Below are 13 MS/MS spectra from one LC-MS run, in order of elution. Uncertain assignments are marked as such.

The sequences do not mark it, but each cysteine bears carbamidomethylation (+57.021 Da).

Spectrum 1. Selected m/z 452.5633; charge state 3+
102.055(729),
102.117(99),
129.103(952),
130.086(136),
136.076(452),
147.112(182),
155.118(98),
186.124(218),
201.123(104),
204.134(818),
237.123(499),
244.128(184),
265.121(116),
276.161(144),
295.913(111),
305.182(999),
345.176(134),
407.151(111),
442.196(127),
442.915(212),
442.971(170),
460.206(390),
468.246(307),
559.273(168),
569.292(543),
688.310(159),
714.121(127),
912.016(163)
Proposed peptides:
* KDTDVEVTYTGK (0.99)
Order taken from the database: K1-D2
Fragment assignments: 102.055 [immonium E] | 129.103 [y1-H2O] | 130.086 [y1-NH3] | 136.076 [immonium Y] | 147.112 [y1] | 186.124 [y2-H2O] | 201.123 [int. VT] | 204.134 [y2] | 244.128 [b2] | 305.182 [y3] | 345.176 [b3] | 442.196 [b4-H2O] | 460.206 [b4] | 468.246 [y4] | 559.273 [b5] | 569.292 [y5] | 688.310 [b6]

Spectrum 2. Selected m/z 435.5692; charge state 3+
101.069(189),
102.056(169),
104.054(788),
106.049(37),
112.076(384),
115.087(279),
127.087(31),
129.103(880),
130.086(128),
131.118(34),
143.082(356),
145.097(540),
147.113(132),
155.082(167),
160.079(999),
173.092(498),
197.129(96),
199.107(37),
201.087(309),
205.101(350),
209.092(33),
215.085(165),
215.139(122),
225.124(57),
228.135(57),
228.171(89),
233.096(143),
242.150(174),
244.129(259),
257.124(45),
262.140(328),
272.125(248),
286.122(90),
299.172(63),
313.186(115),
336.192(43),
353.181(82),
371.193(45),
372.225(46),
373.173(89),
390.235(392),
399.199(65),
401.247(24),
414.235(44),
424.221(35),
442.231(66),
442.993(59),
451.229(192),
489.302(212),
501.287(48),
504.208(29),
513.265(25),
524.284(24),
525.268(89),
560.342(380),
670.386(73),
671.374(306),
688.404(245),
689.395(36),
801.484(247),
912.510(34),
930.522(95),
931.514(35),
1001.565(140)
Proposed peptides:
* MTAAEIQAVKDK (0.99)
Order taken from the database: M1-T2
Fragment assignments: 101.069 [immonium Q] | 102.056 [immonium E] | 104.054 [immonium M] | 115.087 [int. AA-CO] | 129.103 [y1-H2O] | 130.086 [y1-NH3] | 143.082 [int. AA] | 145.097 [int. TA-CO] | 147.113 [y1] | 155.082 [int. TA-H2O] | 173.092 [int. TA] | 201.087 [int. AE] | 205.101 [a2] | 215.085 [b2-H2O] | 228.171 [int. VK] | 233.096 [b2] | 242.150 [int. IQ] | 244.129 [y2-H2O] | 262.140 [y2] | 272.125 [int. AAE] | 286.122 [b3-H2O] | 299.172 [int. QAV] | 313.186 [int. IQA] | 336.192 [y6-NH3^2] | 353.181 [int. EIQ-H2O] | 371.193 [int. EIQ] | 372.225 [y3-H2O] | 373.173 [int. TAAE] | 390.235 [y3] | 401.247 [y7^2] | 414.235 [int. AVKD] | 442.231 [int. AEIQ] | 489.302 [y4] | 501.287 [y9^2] | 504.208 [b5] | 560.342 [y5] | 670.386 [y6-H2O] | 671.374 [y6-NH3] | 688.404 [y6] | 801.484 [y7] | 912.510 [y8-H2O] | 930.522 [y8] | 1001.565 [y9]

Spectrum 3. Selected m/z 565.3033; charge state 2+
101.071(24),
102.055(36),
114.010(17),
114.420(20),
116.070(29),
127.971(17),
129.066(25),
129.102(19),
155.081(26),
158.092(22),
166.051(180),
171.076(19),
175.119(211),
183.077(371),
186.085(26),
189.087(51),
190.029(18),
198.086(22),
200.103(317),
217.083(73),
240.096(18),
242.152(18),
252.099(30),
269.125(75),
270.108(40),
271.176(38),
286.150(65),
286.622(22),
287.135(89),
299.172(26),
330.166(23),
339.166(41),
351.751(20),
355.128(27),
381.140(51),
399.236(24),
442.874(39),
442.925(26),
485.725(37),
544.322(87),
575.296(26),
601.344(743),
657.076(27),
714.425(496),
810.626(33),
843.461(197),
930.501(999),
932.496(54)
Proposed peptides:
* AQSELGGALQR (0.99)
Order taken from the database: A1-Q2, G7-Q10
Fragment assignments: 101.071 [immonium Q] | 102.055 [immonium E] | 129.066 [int. GA] | 158.092 [y1-NH3] | 175.119 [y1] | 183.077 [b2-NH3] | 189.087 [int. SE-CO] | 200.103 [b2] | 217.083 [int. SE] | 242.152 [int. LQ] | 269.125 [b3-H2O] | 270.108 [b3-NH3] | 286.150 [y2-NH3] | 287.135 [b3] | 299.172 [int. LGGA] | 330.166 [int. SEL] | 399.236 [y3-NH3] | 544.322 [y5] | 601.344 [y6] | 714.425 [y7] | 843.461 [y8] | 930.501 [y9]

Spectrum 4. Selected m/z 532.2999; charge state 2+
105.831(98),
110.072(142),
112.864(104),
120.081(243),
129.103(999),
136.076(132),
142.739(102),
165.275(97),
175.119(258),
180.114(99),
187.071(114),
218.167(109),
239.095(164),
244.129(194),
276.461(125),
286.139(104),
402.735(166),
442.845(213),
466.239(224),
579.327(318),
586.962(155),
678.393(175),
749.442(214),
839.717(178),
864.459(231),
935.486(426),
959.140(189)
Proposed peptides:
* KADAVIGSFR (0.99)
Order taken from the database: G7-F9
Fragment assignments: 120.081 [immonium F] | 175.119 [y1] | 286.139 [int. DAV] | 466.239 [y4] | 579.327 [y5] | 678.393 [y6] | 749.442 [y7] | 864.459 [y8] | 935.486 [y9]

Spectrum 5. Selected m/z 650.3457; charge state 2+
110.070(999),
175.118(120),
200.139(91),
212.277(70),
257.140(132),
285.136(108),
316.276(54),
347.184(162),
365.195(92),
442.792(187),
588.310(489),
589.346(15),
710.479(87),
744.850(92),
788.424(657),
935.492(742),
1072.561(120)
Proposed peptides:
* NIHFTVPASGTR (0.90)
Order taken from the database: N1-I2, T5-V6, P7-T11
Fragment assignments: 110.070 [immonium H] | 175.118 [y1] | 200.139 [a2] | 257.140 [int. HF-CO] | 285.136 [int. HF] | 347.184 [b3-H2O] | 365.195 [b3] | 588.310 [y6] | 788.424 [y8] | 935.492 [y9] | 1072.561 [y10]

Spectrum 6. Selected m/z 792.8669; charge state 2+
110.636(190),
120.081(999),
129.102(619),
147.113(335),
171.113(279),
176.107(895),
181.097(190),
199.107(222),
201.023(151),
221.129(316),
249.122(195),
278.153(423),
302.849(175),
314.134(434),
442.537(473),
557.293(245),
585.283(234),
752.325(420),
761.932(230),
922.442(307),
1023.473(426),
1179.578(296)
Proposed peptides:
* FTPTDTGLNSTGDMK (0.90)
Order taken from the database: F1-T2, P3-D5, G7-L8, N9-D13
Fragment assignments: 120.081 [immonium F] | 129.102 [y1-H2O] | 147.113 [y1] | 171.113 [int. GL] | 181.097 [int. TP-H2O] | 199.107 [int. TP] | 221.129 [a2] | 249.122 [b2] | 278.153 [y2] | 314.134 [int. PTD] | 585.283 [int. PTDTGL] | 752.325 [y7] | 922.442 [y9] | 1023.473 [y10]

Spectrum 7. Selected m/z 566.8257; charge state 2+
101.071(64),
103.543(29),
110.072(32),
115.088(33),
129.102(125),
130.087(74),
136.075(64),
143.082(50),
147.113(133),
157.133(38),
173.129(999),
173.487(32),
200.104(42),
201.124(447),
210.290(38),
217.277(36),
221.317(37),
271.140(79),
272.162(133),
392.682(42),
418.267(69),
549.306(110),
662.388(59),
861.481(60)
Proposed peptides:
* SLAAQIMTAVK (0.99)
Order taken from the database: S1-L2, A4-Q5, T8-V10
Fragment assignments: 101.071 [immonium Q] | 115.088 [int. AA-CO] | 129.102 [y1-H2O] | 130.087 [y1-NH3] | 143.082 [int. AA] | 147.113 [y1] | 173.129 [a2] | 200.104 [int. AQ] | 201.124 [b2] | 271.140 [int. AAQ] | 272.162 [b3] | 418.267 [y4] | 549.306 [y5] | 662.388 [y6] | 861.481 [y8]

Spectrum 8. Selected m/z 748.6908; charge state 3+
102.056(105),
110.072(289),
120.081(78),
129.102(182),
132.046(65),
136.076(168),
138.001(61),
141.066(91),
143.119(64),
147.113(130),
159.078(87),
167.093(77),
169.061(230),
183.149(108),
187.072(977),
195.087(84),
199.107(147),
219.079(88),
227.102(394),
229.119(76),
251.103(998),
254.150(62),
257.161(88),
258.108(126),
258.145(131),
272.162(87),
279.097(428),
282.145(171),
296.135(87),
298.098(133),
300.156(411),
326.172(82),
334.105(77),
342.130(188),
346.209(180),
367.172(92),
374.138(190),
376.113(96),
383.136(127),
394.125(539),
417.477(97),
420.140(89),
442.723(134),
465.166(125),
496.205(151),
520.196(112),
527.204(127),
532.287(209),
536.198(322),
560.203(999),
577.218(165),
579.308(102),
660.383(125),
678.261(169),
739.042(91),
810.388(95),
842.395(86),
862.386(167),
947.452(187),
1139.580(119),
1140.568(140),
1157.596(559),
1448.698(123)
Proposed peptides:
* EGLLDPEM(+15.99)ADPIDGDKWAQK (0.90)
Order taken from the database: E1-G2, L4-D10, P11-I12, D13-D15, A18-Q19
Fragment assignments: 102.056 [a1] | 129.102 [y1-H2O] | 147.113 [y1] | 159.078 [a2] | 169.061 [b2-H2O] | 187.072 [b2] | 257.161 [y2-H2O] | 258.145 [y2-NH3] | 272.162 [a3] | 282.145 [b3-H2O] | 300.156 [b3] | 326.172 [int. LDP] | 334.105 [int. M(+15.99)AD] | 342.130 [int. DPE] | 346.209 [y3] | 374.138 [int. PEM(+15.99)] | 532.287 [y4] | 560.203 [int. PEM(+15.99)AD] | 579.308 [y10^2] | 660.383 [y5] | 947.452 [y8] | 1139.580 [y10-H2O] | 1140.568 [y10-NH3] | 1157.596 [y10]

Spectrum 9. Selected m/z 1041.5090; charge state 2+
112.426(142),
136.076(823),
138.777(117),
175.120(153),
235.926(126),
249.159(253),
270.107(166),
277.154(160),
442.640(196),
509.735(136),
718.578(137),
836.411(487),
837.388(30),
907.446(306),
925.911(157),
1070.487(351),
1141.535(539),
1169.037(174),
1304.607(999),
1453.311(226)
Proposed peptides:
* YLGETTLYAYASSGETISR (0.90)
Order taken from the database: Y1-L2, G3-L7, A9-Y10, S12-S18
Fragment assignments: 136.076 [immonium Y] | 175.120 [y1] | 249.159 [a2] | 277.154 [b2] | 836.411 [y8] | 907.446 [y9] | 1141.535 [y11] | 1304.607 [y12]

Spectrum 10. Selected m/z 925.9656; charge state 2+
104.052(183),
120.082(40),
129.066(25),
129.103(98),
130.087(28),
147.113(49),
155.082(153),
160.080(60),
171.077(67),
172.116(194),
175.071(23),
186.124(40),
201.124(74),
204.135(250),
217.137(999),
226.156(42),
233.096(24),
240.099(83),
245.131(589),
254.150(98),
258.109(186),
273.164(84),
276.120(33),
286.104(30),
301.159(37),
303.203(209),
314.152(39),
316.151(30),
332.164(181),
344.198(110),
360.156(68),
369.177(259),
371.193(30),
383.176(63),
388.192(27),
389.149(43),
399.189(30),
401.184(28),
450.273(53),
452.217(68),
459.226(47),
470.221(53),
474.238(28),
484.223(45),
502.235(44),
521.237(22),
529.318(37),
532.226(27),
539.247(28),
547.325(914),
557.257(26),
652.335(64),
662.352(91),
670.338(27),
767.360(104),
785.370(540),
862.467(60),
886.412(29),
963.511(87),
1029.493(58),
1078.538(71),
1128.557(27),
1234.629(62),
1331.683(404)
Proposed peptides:
* MISSTPGVDTSLDPFVGK (0.99)
Order taken from the database: M1-I2, S4-T5, G7-V8, S11-L12
Fragment assignments: 104.052 [immonium M] | 120.082 [immonium F] | 129.103 [y1-H2O] | 130.087 [y1-NH3] | 147.113 [y1] | 155.082 [int. PG] | 175.071 [int. SS] | 186.124 [y2-H2O] | 201.124 [int. IS] | 204.135 [y2] | 217.137 [a2] | 245.131 [b2] | 254.150 [int. PGV] | 258.109 [int. SST-H2O] | 276.120 [int. SST] | 303.203 [y3] | 314.152 [b3-H2O] | 316.151 [int. VDT] | 332.164 [b3] | 344.198 [int. PFV] | 360.156 [int. DPF] | 369.177 [int. PGVD] | 401.184 [b4-H2O] | 450.273 [y4] | 459.226 [int. DPFV] | 470.221 [int. PGVDT] | 502.235 [b5-H2O] | 547.325 [y5] | 557.257 [int. PGVDTS] | 662.352 [y6] | 862.467 [y8] | 963.511 [y9] | 1078.538 [y10] | 1234.629 [y12] | 1331.683 [y13]

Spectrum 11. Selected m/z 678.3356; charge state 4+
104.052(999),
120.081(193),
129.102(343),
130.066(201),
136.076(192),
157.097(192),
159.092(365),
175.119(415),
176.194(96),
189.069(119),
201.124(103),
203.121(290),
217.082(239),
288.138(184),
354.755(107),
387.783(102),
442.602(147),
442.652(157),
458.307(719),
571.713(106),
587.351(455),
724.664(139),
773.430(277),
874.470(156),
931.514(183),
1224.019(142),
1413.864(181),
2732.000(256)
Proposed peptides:
* VGMVTDAGTIDDKSFNQGTWEGIIR (0.90)
Order taken from the database: V1-G2, V4-G18, G22-I24
Fragment assignments: 104.052 [immonium M] | 120.081 [immonium F] | 129.102 [a2] | 157.097 [b2] | 159.092 [immonium W] | 175.119 [y1] | 189.069 [int. GM] | 201.124 [int. VT] | 217.082 [int. TD] | 288.138 [b3] | 458.307 [y4] | 587.351 [y5] | 773.430 [y6] | 874.470 [y7]

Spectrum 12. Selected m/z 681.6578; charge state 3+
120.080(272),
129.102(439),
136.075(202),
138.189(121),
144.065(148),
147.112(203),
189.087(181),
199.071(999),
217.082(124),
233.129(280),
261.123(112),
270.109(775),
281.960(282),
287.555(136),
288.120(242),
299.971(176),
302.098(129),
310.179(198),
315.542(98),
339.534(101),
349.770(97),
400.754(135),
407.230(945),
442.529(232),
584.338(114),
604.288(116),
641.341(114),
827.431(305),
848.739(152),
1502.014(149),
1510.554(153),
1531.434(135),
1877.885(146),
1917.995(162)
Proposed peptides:
* DTALADDATDNLSVSFPYK (0.90)
Order taken from the database: D1-T2, L4-L12, S13-V14, S15-F16
Fragment assignments: 120.080 [immonium F] | 129.102 [y1-H2O] | 136.075 [immonium Y] | 147.112 [y1] | 189.087 [a2] | 199.071 [b2-H2O] | 217.082 [b2] | 233.129 [int. PY-CO] | 261.123 [int. PY] | 270.109 [b3-H2O] | 288.120 [b3] | 302.098 [int. ADD] | 310.179 [y2] | 407.230 [y3] | 641.341 [y5] | 827.431 [y7]

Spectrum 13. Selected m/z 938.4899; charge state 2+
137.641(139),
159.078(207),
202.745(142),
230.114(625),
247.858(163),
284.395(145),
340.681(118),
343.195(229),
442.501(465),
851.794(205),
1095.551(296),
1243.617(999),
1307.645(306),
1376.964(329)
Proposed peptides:
* SAAILLPDGTLM(+15.99)LNMSGR (0.35)
* SAAILLPDGTLMLNM(+15.99)SGR (0.25)
* other (0.40)
The doubt is over which residue is modified.
Fragment assignments for the first candidate: 159.078 [b2] | 230.114 [b3] | 343.195 [b4] | 1243.617 [y12-CH4SO]

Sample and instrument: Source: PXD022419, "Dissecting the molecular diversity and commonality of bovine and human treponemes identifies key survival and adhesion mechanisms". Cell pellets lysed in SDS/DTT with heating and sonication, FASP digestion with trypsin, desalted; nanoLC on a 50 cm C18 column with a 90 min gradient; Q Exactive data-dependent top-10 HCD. Conditions of this sample: material: cell pellet. Proteins were subjected to digestion with trypsin. MS/MS acquired on Q Exactive.